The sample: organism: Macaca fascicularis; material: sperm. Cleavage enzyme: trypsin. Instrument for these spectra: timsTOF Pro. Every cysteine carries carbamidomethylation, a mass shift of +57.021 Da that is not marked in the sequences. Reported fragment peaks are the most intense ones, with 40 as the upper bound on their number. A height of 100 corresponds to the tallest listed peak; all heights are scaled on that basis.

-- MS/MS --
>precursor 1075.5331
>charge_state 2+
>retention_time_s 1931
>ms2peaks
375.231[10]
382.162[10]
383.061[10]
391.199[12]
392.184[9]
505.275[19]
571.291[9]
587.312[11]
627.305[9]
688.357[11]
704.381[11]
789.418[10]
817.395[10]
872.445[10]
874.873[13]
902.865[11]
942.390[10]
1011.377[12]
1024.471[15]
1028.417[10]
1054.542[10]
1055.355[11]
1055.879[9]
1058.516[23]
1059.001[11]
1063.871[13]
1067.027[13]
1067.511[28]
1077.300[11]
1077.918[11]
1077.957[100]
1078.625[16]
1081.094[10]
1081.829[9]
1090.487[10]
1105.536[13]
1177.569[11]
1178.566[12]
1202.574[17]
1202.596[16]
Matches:
1) QYVLTTQNPNGTESEITVR	strong
Calculated mass: 2149.0651 Da
Observed mass: 2149.052 Da
Residues the ladder does not order: Q1-V3, L4-N8, N10-E13, S14-I16, T17-R19
Peaks accounted for: 375.231 = y3, 704.381 = y6, 1105.536 = y10, 1202.596 = y11, 391.199 = b3, 587.312 = b5-18, 688.357 = b6-18, 817.395 = b7-17, 1067.027 = prec-17^2